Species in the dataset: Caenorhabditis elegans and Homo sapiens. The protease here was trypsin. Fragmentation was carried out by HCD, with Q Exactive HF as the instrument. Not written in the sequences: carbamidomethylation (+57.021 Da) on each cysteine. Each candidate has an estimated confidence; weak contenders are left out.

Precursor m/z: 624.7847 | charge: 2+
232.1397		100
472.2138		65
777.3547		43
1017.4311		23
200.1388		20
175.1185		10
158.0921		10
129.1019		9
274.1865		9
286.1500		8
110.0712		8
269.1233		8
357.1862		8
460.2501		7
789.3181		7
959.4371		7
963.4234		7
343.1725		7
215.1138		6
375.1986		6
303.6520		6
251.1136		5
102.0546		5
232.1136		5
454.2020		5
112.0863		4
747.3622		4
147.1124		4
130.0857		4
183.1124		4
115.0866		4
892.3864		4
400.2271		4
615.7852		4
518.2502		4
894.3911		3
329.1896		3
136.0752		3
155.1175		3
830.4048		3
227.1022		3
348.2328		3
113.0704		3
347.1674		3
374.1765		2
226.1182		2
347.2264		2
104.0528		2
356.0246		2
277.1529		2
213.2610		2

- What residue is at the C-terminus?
  Arginine, R.

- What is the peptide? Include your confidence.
  * ERAN(deam)GMELDGR	99%

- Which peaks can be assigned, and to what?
  232.1397 = y2+, 472.2138 = b4+, 777.3547 = y7+, 1017.4311 = b9+, 175.1185 = y1+, 158.0921 = y1-NH3+, 286.1500 = b2+, 269.1233 = b2-NH3+, 357.1862 = b3+, 460.2501 = y4+, 789.3181 = b7+, 963.4234 = y9+, 343.1725 = int RAN(deam), 215.1138 = y2-NH3+, 102.0546 = a1+, 454.2020 = b4-H2O+, 112.0863 = Imm-R-NH3, 892.3864 = y8+, 615.7852 = precursor-H2O++, 329.1896 = a3+, 347.1674 = y3+, 374.1765 = int MEL, 104.0528 = Imm-M

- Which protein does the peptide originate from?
  Transformer-2 protein homolog alpha (TRA2A, Q13595, Homo sapiens), residues 178 to 188 (other genes whose proteins hold it: 1).